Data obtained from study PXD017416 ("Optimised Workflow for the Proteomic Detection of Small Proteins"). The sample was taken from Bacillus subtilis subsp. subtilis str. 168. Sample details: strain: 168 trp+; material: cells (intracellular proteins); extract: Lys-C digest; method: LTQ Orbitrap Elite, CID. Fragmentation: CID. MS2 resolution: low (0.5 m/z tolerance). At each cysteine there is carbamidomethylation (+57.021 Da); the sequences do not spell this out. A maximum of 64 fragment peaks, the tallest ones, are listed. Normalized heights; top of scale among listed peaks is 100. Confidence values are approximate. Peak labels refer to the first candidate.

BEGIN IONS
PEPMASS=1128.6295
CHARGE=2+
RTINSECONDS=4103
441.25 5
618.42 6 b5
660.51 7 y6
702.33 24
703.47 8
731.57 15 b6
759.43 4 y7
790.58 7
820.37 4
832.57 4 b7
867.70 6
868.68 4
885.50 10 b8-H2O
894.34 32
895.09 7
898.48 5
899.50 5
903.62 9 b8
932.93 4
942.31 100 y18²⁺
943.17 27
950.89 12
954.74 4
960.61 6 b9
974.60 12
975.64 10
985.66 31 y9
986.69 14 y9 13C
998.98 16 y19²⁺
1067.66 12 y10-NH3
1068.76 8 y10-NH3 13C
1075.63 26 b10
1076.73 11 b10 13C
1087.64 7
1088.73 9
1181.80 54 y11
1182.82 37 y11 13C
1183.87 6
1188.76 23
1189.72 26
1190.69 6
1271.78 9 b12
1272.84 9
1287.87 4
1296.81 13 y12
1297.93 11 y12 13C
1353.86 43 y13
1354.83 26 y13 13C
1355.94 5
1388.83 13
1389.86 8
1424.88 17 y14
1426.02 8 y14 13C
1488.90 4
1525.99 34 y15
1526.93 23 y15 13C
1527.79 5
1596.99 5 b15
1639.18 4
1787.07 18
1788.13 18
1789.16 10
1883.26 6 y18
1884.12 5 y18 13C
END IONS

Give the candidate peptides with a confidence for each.
1. LFIPFITAGDPVPEVSIELAK (very strong, 99%)

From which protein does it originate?
Tryptophan synthase alpha chain (trpA, P07601), residues 12 to 32.